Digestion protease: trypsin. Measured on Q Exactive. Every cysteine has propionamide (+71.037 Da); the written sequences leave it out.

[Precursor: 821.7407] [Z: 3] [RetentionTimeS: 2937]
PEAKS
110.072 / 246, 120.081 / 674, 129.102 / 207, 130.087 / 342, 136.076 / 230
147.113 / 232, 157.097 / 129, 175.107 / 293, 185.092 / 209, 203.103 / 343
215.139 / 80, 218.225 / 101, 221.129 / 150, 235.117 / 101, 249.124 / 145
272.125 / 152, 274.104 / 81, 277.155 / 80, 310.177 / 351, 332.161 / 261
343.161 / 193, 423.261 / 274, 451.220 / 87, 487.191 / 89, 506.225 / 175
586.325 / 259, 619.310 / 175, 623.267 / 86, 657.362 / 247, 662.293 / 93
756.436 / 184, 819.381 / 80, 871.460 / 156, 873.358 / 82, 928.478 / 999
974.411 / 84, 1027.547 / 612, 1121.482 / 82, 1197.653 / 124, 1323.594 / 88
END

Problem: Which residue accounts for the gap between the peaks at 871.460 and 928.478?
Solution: The step is 57.018; glycine (G) has residue mass 57.021 and matches it.

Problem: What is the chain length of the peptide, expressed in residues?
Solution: Residues: 23.

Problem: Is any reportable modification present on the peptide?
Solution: No.

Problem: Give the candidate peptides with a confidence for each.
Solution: TTFTGDTLNNSNGLVGDVAYLYK, near certain, 99%

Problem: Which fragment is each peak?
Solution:
  120.081 imm F
  129.102 y1-H2O
  130.087 y1-NH3
  136.076 imm Y
  147.113 y1
  157.097 internal VG
  175.107 a2
  185.092 b2-H2O
  203.103 b2
  215.139 internal TL
  221.129 internal TF-CO
  249.124 internal TF
  272.125 internal VGD
  274.104 internal TGD
  277.155 internal YL
  310.177 y2
  332.161 b3-H2O
  343.161 internal GDVA
  423.261 y3
  451.220 b4
  586.325 y4
  623.267 b6
  657.362 y5
  756.436 y6
  871.460 y7
  928.478 y8
  1027.547 y9
  1197.653 y11
  1323.594 b13

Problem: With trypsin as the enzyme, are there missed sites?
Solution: None were missed.

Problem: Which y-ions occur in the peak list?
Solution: y1, y2, y3, y4, y5, y6, y7, y8, y9 and y11.

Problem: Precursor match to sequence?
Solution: From the calculated m/z, 821.7395, an error of +1.5 ppm follows.

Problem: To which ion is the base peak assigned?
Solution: mz=928.478; ion=y8; description=the last 8 residues (GDVAYLYK), charge 1+